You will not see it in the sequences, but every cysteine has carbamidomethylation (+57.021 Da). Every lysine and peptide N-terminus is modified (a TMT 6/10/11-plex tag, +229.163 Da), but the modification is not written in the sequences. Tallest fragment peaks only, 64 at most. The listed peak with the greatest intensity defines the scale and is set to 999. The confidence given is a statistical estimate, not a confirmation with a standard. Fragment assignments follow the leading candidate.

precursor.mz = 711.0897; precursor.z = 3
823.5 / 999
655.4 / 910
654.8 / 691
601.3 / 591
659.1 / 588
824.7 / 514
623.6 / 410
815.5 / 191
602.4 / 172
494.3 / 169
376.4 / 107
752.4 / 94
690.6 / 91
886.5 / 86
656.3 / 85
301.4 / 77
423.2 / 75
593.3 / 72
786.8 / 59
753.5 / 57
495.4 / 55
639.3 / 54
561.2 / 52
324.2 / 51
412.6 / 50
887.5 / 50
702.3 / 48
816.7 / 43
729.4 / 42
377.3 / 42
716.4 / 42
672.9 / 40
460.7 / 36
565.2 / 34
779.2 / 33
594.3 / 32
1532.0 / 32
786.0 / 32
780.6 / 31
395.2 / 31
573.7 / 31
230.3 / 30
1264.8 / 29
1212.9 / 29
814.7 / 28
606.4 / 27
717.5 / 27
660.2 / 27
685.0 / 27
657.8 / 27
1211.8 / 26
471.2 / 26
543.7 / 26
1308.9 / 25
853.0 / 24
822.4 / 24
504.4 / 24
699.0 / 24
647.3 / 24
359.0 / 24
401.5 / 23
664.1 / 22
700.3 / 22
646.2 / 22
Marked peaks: 376.4 y1 +K; 504.4 y2 +Q; 601.3 y3 +P; 716.4 y4 +D; 815.5 y5 +V; 886.5 y6 +A; 1211.8 y9 +PEV; 606.4 y9^2+; 1308.9 y10 +P; 654.8 y10^2+; 690.6 y11^2+ +A; 471.2 b3 +VAA; 639.3 b5 +PA; 752.4 b6 +L; 823.5 b7 +A; 460.7 b8^2+ +P; 623.6 b11^2+ +PEV; 659.1 b12^2+ +A; 814.7 b15^2+ +VDP; 602.4 y3 isotope; 753.5 b6 isotope; 816.7 y5 isotope; 887.5 y6 isotope
Sequence: VAAPALAPPEVAVDPQK, confident, 99%
Mods: only the fixed ones | Molecular formula: C92[13C]8H165N21[15N]2O27 | Calculated monoisotopic mass: 2130.2454 Da | Mass error: +0.9 ppm | Matched intensity: 60% | Bond coverage: 11 of 16 | From protein: GTP-binding nuclear protein (PAPYR_169, A0ABQ8UYU6) | Protein positions: 201-217 | Observed mass: 2130.247 Da | Cleavage: one end was not made by the enzyme | Order taken from the database: V1-A3, P4-A5, P9-V11

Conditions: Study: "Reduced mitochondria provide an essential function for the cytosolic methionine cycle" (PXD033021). The biological source of the sample is Paratrimastix pyriformis. Sample conditions: material: cells; tmt channels: differential centrifugation subcellular fractions (LOPIT). Proteins were proteolysed with trypsin. These are CID spectra acquired on Orbitrap Fusion. Fragment masses are of low resolution, good to about 0.5 m/z.